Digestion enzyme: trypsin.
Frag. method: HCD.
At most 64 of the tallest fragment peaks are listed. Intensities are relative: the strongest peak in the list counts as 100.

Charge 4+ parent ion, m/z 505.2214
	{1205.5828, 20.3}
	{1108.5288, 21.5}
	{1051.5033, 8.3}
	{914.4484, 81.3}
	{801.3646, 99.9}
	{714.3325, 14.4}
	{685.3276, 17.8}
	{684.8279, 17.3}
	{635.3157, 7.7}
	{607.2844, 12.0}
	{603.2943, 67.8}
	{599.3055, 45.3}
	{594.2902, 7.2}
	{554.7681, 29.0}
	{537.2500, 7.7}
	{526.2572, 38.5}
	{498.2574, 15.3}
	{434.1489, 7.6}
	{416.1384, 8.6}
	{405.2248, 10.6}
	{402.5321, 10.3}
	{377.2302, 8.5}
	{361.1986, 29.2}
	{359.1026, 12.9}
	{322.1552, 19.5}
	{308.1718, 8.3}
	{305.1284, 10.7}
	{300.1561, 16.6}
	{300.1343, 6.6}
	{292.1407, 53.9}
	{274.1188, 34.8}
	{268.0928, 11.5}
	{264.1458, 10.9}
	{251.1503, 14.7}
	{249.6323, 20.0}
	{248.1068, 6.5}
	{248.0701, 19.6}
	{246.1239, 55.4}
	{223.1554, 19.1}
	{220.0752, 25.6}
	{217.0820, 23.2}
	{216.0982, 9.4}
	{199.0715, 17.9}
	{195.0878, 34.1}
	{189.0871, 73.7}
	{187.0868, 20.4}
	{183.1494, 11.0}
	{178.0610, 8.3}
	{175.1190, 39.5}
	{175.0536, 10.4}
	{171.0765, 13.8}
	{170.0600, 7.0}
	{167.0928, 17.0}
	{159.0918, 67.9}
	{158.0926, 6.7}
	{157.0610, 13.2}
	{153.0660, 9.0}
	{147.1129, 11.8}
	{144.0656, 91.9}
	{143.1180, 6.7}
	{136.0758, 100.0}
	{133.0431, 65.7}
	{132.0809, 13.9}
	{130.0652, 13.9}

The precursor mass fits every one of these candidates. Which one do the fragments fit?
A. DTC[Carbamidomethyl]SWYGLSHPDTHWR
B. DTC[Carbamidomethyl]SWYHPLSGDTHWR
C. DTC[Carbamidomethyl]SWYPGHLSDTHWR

Candidate C.

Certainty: 99%
Identified fragments: 175.1190 [y1+], 361.1986 [y2+], 498.2574 [y3+], 249.6323 [y3++], 599.3055 [y4+], 300.1561 [y4++], 714.3325 [y5+], 801.3646 [y6+], 914.4484 [y7+], 1051.5033 [y8+], 526.2572 [y8++], 1108.5288 [y9+], 554.7681 [y9++], 1205.5828 [y10+], 603.2943 [y10++], 402.5321 [y10+++], 684.8279 [y11++], 217.0820 [b2+], 158.0926 [y1-NH3+], 594.2902 [y10-H2O++], 199.0715 [b2-H2O+], 359.1026 [b3-H2O+], 189.0871 [a2+], 167.0928 [GH-CO internal], 195.0878 [GH internal], 220.0752 [C[Carbamidomethyl]S-CO internal], 223.1554 [HL-CO internal], 246.1239 [SW-CO internal], 248.0701 [C[Carbamidomethyl]S internal], 251.1503 [HL internal], 274.1188 [SW internal], 292.1407 [PGH internal], 308.1718 [GHL internal], 405.2248 [PGHL internal], 416.1384 [C[Carbamidomethyl]SW-H2O internal], 434.1489 [C[Carbamidomethyl]SW internal], 607.2844 [PGHLSD internal], 133.0431 [C(cam) immonium], 136.0758 [Y immonium], 159.0918 [W immonium], 685.3276 [y11++ M+1]